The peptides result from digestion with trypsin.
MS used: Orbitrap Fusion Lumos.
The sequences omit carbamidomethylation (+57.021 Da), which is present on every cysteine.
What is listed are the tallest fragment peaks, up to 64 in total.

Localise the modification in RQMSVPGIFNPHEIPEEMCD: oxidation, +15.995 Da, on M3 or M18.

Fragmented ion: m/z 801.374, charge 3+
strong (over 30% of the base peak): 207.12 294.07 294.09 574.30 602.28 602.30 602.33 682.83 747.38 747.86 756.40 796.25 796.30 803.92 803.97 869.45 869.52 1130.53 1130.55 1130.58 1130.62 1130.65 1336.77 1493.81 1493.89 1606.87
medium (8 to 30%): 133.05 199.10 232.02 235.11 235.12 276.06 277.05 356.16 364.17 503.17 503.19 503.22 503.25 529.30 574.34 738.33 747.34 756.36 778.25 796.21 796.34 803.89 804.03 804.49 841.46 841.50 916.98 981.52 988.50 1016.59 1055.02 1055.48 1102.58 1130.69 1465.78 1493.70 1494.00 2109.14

Compatible with b13^2 at 747.38, y6 at 796.25 and b14 at 1606.87: M18. Not compatible: M3. The modification resides on M18; written in full, RQMSVPGIFNPHEIPEEM(+15.99)CD.

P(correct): 99%
Interpreted peaks: 276.06 is y2-18, 294.07 is y2, 503.19 is int(PEEM(+15.99)), 503.25 is b4, 574.30 is int(PHEIP), 602.30 is b5, 682.83 is b12^2, 747.38 is b13^2, 756.40 is b7, 778.25 is y6-18, 796.25 is y6, 803.92 is b14^2, 841.46 is a8, 869.45 is b8, 916.98 is b16^2, 981.52 is b17^2, 1055.02 is b18^2, 1102.58 is a10, 1130.58 is b10, 1493.70 is b13, 1606.87 is b14